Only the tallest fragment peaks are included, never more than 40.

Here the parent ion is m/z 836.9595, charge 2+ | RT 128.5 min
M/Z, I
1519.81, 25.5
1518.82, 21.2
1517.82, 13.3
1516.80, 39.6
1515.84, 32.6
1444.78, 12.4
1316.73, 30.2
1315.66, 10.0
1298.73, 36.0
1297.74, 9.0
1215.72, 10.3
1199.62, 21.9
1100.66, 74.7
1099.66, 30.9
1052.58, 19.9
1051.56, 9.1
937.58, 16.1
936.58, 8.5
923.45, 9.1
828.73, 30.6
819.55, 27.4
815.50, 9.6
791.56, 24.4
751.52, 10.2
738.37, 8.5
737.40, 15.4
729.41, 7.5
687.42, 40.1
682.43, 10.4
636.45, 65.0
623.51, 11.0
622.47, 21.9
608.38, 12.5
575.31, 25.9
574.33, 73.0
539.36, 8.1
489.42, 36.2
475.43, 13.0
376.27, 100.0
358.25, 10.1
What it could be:
* (tmt)-QTDYWQFVK(tmt) (prob. 99%)
Error: +1.1 ppm
Share of listed intensity explained: 39%
Bonds covered: 7 of 8
From protein: Run domain Beclin-1-interacting and cysteine-rich domain-containing protein (RUBCN, Q92622)
Residues: 78-86
Observed mass: 1671.904 Da
Labelled peaks: [(358.25, "b1"), (376.27, "y1"), (475.43, "y2"), (574.33, "b3"), (575.31, "b3 isotope"), (622.47, "y3"), (623.51, "y3 isotope"), (737.40, "b4"), (738.37, "b4 isotope"), (923.45, "b5"), (936.58, "y5"), (1051.56, "b6"), (1099.66, "y6"), (1297.74, "b8 or y8-H2O"), (1298.73, "y8-NH3"), (1315.66, "y8")]

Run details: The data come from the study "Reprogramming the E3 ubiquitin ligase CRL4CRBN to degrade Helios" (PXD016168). Organism: Homo sapiens. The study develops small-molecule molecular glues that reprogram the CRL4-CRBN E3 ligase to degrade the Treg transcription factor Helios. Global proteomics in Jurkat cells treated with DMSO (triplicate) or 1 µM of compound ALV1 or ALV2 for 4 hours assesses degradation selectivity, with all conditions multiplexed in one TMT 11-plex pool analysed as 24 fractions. Conditions of this sample: run type: fraction series; strain: Jurkat; material: cells; health: T-cell acute lymphoblastic leukemia cell line; time: 4 hours; tmt channels: vehicle (DMSO) x3, ALV1 1 µM, ALV2 1 µM; fraction: 23. Peptides were produced with trypsin as the protease. The mass spectrometer used was Orbitrap Fusion Lumos, with CID as the fragmentation method. The fragment scans are low resolution (about ±0.5 m/z).